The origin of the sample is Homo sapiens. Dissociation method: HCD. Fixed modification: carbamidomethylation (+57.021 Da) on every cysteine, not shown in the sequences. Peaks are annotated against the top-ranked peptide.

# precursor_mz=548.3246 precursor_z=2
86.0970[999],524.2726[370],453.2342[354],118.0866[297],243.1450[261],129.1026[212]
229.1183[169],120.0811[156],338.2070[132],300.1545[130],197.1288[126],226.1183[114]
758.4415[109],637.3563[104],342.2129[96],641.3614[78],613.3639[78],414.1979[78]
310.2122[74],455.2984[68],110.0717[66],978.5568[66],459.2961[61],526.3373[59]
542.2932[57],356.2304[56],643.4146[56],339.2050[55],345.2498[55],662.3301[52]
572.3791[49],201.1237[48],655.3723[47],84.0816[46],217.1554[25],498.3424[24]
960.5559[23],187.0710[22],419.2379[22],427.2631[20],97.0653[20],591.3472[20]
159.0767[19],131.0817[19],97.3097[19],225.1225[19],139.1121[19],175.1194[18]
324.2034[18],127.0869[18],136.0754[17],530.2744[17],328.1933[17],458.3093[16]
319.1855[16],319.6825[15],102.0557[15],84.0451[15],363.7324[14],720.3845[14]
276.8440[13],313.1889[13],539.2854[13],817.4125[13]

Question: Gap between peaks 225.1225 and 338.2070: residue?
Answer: The observed gap, 113.0845, agrees with the residue mass of leucine or isoleucine (L/I), 113.0841.

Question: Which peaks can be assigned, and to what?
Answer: y1 at 118.0866, y2 at 217.1554, y3 at 345.2498, y4 at 459.2961, y5 at 572.3791, y6 at 643.4146, y7 at 758.4415, b2 at 225.1225, b3 at 338.2070, b4 at 453.2342, b5 at 524.2726, b6 at 637.3563, b9 at 978.5568, y8-H2O++ at 427.2631, b9-H2O at 960.5559, a1 at 84.0451, a2 at 197.1288, a3 at 310.2122, internal DA-CO at 159.0767, internal DA at 187.0710, internal ID-CO at 201.1237, internal ID at 229.1183, internal NK at 243.1450, internal IDA at 300.1545, internal NKV at 342.2129, internal INK at 356.2304, internal DAIN at 414.1979, internal INKV at 455.2984, K-NH3 immonium at 84.0816, L/I immonium at 86.0970

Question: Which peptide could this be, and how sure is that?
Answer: (pyro)-QIIDAINKVV
Estimated probability: 0.99
Other candidates: none found